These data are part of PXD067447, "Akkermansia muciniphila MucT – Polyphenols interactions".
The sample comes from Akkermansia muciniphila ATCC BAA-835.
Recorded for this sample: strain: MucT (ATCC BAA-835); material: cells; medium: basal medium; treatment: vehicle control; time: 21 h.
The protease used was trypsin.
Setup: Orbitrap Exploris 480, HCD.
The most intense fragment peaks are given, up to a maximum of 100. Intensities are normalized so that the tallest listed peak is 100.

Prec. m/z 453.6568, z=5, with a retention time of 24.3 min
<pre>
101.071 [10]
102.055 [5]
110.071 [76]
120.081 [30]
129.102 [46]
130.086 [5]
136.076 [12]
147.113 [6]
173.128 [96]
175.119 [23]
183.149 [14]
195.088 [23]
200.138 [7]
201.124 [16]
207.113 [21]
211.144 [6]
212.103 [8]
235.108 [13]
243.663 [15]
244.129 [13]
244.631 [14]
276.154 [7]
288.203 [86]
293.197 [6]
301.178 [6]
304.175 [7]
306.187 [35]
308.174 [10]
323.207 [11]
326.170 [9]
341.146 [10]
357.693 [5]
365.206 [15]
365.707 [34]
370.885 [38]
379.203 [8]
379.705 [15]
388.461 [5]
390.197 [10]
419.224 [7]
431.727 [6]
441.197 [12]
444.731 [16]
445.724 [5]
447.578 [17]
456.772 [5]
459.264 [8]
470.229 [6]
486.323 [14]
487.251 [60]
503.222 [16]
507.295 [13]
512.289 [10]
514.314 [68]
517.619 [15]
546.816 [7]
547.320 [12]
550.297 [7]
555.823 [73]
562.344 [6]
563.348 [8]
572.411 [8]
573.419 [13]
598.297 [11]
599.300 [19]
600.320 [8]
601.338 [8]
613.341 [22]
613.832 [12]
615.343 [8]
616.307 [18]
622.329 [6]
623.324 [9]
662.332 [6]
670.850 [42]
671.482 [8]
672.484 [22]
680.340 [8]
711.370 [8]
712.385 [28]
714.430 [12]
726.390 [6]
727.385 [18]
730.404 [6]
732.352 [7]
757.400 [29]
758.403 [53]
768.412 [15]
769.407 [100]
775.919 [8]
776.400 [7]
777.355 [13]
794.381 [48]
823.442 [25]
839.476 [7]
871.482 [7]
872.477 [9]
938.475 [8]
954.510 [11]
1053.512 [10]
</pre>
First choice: TVFRPLPLDDPTQRKPDIR (prob. 99%)
Modifications: none; Molecular formula: C101H166N30O29; Theoretical neutral mass: 2263.2437 Da; Error: +1.7 ppm; Explained intensity: 34%; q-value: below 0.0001; Protein: UDP-glucuronate decarboxylase (Amuc_1726, B2UMI8); Residues: 263-281; Species: Akkermansia muciniphila; Observed mass: 2263.248 Da; Order taken from the database: T1-V2, F3-P5, Q13-D17
Peak assignments: 173.128: a2 | 288.203: y2 | 555.823: y9^2 | 514.314: internal FRPL | 670.850: y11^2 | 370.885: y9^3 | 120.081: immonium F | 175.119: y1 | 613.341: y10^2 | 727.385: y12^2 | 201.124: b2 | 517.619: y13^3 | 507.295: y8^2 | 441.197: internal PLDD | 714.430: b6 | 101.071: immonium Q | 326.170: internal PLD | 872.477: y15-NH3^2 | 775.919: y13^2 | 546.816: y9-H2O^2 | 662.332: y11-NH3^2 | 301.178: b5^2 | 456.772: y7^2